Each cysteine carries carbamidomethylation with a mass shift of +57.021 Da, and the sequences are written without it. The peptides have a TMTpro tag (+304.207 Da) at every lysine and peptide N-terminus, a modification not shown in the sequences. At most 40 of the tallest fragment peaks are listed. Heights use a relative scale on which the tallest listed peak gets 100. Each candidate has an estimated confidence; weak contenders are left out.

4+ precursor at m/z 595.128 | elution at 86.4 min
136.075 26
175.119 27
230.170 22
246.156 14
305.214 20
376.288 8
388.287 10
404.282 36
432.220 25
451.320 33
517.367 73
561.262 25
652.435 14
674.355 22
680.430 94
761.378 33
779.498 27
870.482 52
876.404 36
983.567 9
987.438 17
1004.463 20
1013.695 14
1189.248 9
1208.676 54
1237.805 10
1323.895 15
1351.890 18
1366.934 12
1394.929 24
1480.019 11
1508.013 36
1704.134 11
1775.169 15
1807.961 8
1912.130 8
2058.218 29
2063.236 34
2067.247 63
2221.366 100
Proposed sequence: KKPGALPVAWLER
Posterior probability: 0.99
Other contenders: nothing close
Mods: only the fixed ones | Chemical formula: C93[13C]21H188N22[15N]6O25 | Theoretical neutral mass: 2376.4827 Da | Intensity explained: 28% | Bonds covered: 7 of 12 | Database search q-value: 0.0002 | Order not fixed by the main ion series: K1-K2, P3-G4, P7-V8, W10-E12
Fragment annotation: y1 at 175.12; y5 at 674.36; y7 at 870.48; y8 at 983.57; y11 at 1208.68; b4 at 1323.90; b5 at 1394.93; b6 at 1508.01; b8 at 1704.13; b9 at 1775.17; a5 at 1366.93; a6 at 1480.02; precursor 2+ at 1189.25; whole tag at 305.21

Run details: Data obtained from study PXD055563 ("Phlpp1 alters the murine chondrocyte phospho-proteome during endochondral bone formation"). The sample was obtained from Mus musculus. Sample details: material: chondrocytes; extract: total protein (unenriched); fraction: 01. Protease used: trypsin. The instrument was Orbitrap Fusion Lumos.